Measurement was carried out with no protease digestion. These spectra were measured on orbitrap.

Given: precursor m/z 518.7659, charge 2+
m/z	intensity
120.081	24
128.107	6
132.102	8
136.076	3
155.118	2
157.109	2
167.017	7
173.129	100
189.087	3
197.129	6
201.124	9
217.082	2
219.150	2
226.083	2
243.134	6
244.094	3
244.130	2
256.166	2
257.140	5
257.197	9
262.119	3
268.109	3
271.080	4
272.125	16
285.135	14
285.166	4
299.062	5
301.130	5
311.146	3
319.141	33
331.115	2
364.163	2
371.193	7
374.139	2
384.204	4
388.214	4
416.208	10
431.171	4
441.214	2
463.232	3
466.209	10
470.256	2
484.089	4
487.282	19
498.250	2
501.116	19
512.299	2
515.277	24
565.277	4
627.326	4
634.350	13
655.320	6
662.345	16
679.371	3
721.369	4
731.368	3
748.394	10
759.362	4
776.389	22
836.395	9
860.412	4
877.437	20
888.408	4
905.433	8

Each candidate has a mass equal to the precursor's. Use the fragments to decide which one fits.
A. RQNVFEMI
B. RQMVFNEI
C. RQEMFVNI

Answer: B (RQMVFNEI). Matched ions (b and y): 3 for A, 7 for B and 3 for C.

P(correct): 99%
Explained peaks: 132.102 = y1 +I, 285.166 = b2 +RQ, 416.208 = b3 +M, 515.277 = b4 +V, 662.345 = b5 +F, 776.389 = b6 +N, 905.433 = b7 +E, 243.134 = y2-H2O, 498.250 = b4-NH3, 759.362 = b6-NH3, 888.408 = b7-NH3, 388.214 = a3, 487.282 = a4, 634.350 = a5, 748.394 = a6, 877.437 = a7, 120.081 = imm(F)